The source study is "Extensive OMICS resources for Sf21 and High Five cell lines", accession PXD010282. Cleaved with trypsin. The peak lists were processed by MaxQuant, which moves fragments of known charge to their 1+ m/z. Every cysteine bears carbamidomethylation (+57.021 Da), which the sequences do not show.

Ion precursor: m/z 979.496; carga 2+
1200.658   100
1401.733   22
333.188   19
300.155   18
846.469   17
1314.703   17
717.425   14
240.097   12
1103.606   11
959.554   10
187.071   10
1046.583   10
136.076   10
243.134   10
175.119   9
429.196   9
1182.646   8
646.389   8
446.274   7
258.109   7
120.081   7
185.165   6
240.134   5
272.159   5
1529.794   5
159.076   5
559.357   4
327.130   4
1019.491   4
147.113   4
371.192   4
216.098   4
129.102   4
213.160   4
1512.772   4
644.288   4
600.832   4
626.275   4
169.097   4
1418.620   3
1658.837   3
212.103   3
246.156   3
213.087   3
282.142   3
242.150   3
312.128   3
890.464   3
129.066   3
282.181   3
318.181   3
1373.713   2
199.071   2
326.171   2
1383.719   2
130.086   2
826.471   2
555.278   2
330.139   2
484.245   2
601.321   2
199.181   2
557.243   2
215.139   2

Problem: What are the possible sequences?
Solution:
#1 DAIEQSNPGSIEASLISAR (firm)

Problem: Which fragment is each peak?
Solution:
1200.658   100 y12
1401.733   22 y14
333.188   19 y3
300.155   18 b3
846.469   17 y8
1314.703   17 y13
717.425   14 y7
240.097   12 EQ-18 internal
1103.606   11 y11
959.554   10 y9
187.071   10 b2
1046.583   10 y10
136.076   10 n/a
243.134   10 IE internal
175.119   9 y1
429.196   9 b4
1182.646   8 y12-18
646.389   8 y6
446.274   7 y4
258.109   7 EQ internal
120.081   7 n/a
185.165   6 n/a
240.134   5 n/a
272.159   5 a3
1529.794   5 y15
159.076   5 a2
559.357   4 y5
327.130   4 n/a
1019.491   4 n/a
147.113   4 n/a
371.192   4 IEQ internal
216.098   4 QS internal
129.102   4 n/a
213.160   4 n/a
1512.772   4 y15-17
644.288   4 b6
600.832   4 y12(2+)
626.275   4 b6-18
169.097   4 n/a
1418.620   3 n/a
1658.837   3 y16
212.103   3 NP internal
246.156   3 y2
213.087   3 n/a
282.142   3 b3-18
242.150   3 n/a
312.128   3 QSN-18 internal
890.464   3 n/a
129.066   3 n/a
282.181   3 n/a
318.181   3 n/a
1373.713   2 n/a
199.071   2 n/a
326.171   2 n/a
1383.719   2 y14-18
130.086   2 n/a
826.471   2 n/a
555.278   2 PGSIEA internal
330.139   2 QSN internal
484.245   2 n/a
601.321   2 n/a
199.181   2 n/a
557.243   2 n/a
215.139   2 IE-28 internal

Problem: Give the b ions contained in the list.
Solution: b2, b3, b4 and b6.